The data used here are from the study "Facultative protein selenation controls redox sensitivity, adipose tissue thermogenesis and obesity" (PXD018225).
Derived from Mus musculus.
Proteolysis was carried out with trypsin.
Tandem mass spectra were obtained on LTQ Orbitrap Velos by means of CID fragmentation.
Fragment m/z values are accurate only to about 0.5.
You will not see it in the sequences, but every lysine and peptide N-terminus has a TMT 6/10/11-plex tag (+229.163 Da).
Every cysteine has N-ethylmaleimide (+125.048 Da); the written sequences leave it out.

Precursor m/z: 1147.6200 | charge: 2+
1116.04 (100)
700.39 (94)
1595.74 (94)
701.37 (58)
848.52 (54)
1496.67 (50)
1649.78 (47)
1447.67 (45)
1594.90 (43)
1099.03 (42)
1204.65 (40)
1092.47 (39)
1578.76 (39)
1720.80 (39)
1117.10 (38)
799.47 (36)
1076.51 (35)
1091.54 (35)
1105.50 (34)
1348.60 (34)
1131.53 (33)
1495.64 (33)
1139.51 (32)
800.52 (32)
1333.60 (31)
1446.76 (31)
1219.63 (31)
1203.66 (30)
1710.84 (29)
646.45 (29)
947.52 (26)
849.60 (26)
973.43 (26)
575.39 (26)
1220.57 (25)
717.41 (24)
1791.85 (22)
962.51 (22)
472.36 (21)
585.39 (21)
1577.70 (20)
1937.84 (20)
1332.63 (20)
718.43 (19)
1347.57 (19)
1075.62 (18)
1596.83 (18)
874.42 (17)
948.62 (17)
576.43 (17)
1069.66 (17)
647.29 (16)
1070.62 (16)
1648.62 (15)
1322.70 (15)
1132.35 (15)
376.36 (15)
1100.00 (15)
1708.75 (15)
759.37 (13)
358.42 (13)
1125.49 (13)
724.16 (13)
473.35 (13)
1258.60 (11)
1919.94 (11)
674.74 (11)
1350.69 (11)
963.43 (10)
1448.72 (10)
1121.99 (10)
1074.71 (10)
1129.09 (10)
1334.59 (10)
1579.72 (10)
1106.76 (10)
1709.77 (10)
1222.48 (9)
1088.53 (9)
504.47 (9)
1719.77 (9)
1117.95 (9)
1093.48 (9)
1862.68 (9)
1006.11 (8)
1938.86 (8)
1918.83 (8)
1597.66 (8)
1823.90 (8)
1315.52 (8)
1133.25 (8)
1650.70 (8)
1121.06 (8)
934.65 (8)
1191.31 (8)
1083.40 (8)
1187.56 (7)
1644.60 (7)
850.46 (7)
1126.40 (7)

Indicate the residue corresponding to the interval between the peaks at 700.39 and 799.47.
Peak-to-peak difference 99.08; matches valine (V), residue mass 99.07.

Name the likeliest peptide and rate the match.
QNLDVYEQQVMAAAQK (confident, 99%)

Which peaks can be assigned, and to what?
| m/z | ion |
|---|---|
| 700.39 | b4 |
| 848.52 | y6 |
| 1594.90 | y12 |
| 799.47 | b5 |
| 1091.54 | b7 |
| 1495.64 | y11 |
| 1446.76 | b10 |
| 1219.63 | b8 |
| 1203.66 | y9 |
| 646.45 | y4 |
| 947.52 | y7 |
| 849.60 | y6 isotope |
| 575.39 | y3 |
| 1220.57 | b8 isotope |
| 717.41 | y5 |
| 962.51 | b6 |
| 472.36 | b2 |
| 585.39 | b3 |
| 1577.70 | b11 |
| 1332.63 | y10 |
| 1347.57 | b9 |
| 1075.62 | y8 |
| 948.62 | y7 isotope |
| 376.36 | y1 |
| 1919.94 | y15-NH3 |
| 963.43 | b6 isotope |
| 504.47 | y2 |
| 1719.77 | b13 |
| 1918.83 | b15 |
| 934.65 | a6 |

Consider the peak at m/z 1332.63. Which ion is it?
The peak at m/z 1332.63 is assigned to y10, which represents the last 10 residues (EQQVMAAAQK), charge 1+.